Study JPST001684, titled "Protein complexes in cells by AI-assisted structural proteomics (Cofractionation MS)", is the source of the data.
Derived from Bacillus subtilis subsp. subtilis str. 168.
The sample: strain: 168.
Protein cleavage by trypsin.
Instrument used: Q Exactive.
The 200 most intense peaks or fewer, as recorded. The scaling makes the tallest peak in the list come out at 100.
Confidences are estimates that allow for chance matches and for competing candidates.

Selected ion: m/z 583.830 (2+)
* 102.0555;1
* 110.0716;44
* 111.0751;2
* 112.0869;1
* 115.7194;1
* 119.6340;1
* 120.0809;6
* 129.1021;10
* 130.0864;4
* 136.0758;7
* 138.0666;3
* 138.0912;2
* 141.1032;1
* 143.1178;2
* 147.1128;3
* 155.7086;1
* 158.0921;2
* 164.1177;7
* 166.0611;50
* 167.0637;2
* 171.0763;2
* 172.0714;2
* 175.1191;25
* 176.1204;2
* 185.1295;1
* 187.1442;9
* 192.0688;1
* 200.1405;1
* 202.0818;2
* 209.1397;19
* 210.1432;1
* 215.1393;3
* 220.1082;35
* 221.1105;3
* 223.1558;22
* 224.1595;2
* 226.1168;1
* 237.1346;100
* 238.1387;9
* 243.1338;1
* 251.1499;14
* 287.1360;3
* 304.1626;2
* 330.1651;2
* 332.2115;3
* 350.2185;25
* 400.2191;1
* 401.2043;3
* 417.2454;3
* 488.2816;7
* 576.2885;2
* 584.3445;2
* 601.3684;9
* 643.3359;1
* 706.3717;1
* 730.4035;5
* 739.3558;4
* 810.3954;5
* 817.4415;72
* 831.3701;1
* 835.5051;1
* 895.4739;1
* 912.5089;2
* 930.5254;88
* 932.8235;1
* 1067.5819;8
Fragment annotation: 175.1191 (y1), 304.1626 (y2), 417.2454 (y3), 488.2816 (y4), 601.3684 (y5), 730.4035 (y6), 817.4415 (y7), 930.5254 (y8), 1067.5819 (y9), 237.1346 (b2), 350.2185 (b3), 158.0921 (y1-NH3), 287.1360 (y2-NH3), 400.2191 (y3-NH3), 912.5089 (y8-H2O), 332.2115 (b3-H2O), 209.1397 (a2), 185.1295 (int LA), 215.1393 (int EL-CO), 223.1558 (int HI-CO), 243.1338 (int EL), 251.1499 (int HI), 330.1651 (int ISE), 401.2043 (int SELA), 102.0555 (immonium E), 110.0716 (immonium H), 112.0869 (immonium R-NH3), 111.0751 (immonium H+i), 176.1204 (y1+i), 210.1432 (a2+i), 224.1595 (int HI-CO+i), 238.1387 (b2+i)
Possible sequences:
1. VHISELALER, 99%
PTMs: none
Explained intensity: 74%
Bonds covered: 9 of 9
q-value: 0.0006
Source protein: Polyribonucleotide nucleotidyltransferase (pnp, P50849)
Taxon: Bacillus subtilis
Measured neutral mass: 1165.645 Da
Termini: one end was not made by the enzyme
Residues whose order the peaks leave open: none